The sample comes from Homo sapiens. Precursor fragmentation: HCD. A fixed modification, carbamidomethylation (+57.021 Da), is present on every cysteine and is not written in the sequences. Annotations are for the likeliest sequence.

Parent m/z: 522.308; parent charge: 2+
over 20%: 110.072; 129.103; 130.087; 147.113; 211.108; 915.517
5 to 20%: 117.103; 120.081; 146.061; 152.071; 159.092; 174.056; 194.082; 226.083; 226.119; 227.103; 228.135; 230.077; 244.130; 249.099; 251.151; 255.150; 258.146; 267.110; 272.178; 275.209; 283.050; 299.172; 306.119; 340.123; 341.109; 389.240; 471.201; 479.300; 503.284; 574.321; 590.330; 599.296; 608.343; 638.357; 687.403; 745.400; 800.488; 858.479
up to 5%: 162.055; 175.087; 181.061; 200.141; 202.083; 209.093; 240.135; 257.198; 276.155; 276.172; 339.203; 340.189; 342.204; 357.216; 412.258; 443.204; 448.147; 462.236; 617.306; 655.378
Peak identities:
129.103 y1-H2O
130.087 y1-NH3
147.113 y1
915.517 y8
574.321 y5
800.488 y7
687.403 y6
244.130 b2
258.146 y2-H2O
226.119 b2-H2O
299.172 int. LAN
227.103 b2-NH3
503.284 y4
389.240 y3
638.357 b6-NH3
412.258 int. LLAN
342.204 int. DLL
655.378 b6
357.216 b3
340.189 b3-NH3
276.155 y2
339.203 b3-H2O
Match: KDLLANIEK - very high
Chemical formula: C46H82N12O15 | Calculated monoisotopic mass: 1042.6023 Da | Bond coverage: 8 of 8 | Organism: Homo sapiens | Observed mass: 1042.601 Da | Order not fixed by the main ion series: none